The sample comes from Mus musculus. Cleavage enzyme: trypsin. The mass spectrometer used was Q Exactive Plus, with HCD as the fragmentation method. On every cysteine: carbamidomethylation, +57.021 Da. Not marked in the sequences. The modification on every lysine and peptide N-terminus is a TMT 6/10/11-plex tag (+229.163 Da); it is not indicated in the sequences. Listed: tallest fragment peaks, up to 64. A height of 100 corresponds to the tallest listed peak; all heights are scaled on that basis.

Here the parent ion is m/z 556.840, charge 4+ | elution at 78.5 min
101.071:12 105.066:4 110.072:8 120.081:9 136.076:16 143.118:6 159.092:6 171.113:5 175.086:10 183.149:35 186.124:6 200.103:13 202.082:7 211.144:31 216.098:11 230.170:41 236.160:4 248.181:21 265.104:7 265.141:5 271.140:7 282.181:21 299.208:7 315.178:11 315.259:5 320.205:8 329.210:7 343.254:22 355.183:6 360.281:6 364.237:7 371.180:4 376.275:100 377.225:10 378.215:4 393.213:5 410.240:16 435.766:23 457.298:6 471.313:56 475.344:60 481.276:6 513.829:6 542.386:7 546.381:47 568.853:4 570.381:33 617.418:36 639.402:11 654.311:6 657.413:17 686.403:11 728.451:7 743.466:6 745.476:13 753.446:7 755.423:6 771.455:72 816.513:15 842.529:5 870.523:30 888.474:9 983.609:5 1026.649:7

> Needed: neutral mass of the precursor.
Applying (m/z − 1.00728) × 4 yields 2223.331 Da.

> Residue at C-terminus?
K, lysine.

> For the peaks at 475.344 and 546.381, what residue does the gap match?
Gap of 71.037 observed, consistent with residue mass 71.037 for alanine (A).

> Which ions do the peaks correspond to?
376.275 → y1
475.344 → y2
546.381 → y3
617.418 → y4
745.476 → y5
816.513 → y6
1026.649 → y8
513.829 → y8++
343.254 → b1
471.313 → b2
570.381 → b3
657.413 → b4
771.455 → b5
870.523 → b6
983.609 → b7
728.451 → y5-NH3
639.402 → b4-H2O
753.446 → b5-H2O
315.259 → a1
542.386 → a3
842.529 → a6
143.118 → internal AV-CO
171.113 → internal AV
183.149 → internal PL-CO
200.103 → internal AQ
202.082 → internal SN
211.144 → internal PL
216.098 → internal SQ
271.140 → internal AQA
282.181 → internal PLA
410.240 → internal QPLA
481.276 → internal PLAQA
101.071 → imm(Q)
230.170 → tag ion

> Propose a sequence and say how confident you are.
LQVSNVLSQPLAQAAVK [0.99]

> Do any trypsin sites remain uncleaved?
It has none.